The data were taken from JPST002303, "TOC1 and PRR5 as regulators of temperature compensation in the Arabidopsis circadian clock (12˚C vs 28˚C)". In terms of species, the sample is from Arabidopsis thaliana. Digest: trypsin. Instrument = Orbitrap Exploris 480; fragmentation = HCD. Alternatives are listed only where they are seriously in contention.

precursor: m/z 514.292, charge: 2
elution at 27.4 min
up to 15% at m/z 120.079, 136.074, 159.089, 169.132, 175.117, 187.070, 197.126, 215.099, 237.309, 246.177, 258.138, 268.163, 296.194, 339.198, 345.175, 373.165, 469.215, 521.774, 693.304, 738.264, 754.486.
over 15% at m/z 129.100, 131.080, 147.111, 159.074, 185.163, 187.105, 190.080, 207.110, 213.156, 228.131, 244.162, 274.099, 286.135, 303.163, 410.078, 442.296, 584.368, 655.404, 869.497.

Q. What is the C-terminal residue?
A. Lysine, written K.

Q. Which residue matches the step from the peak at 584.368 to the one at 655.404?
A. The distance between the peaks is 71.036, which fits the residue mass of alanine (A), 71.037.

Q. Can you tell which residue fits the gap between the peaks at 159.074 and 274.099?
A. The match is aspartate (D): gap 115.025, residue mass 115.027.

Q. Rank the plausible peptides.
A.
- SADVAAAPVVK (0.99)

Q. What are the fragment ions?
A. y1-H2O = 129.100, a2 = 131.080, y1 = 147.111, b2 = 159.074, internal PV-CO = 169.132, internal AD = 187.070, internal DV-CO = 187.105, internal PV = 197.126, internal DV = 215.099, y2 = 246.177, internal APV = 268.163, b3 = 274.099, internal ADV = 286.135, internal PVV = 296.194, internal AAPV = 339.198, b4 = 373.165, y4 = 442.296, y6 = 584.368, y7 = 655.404, y9 = 869.497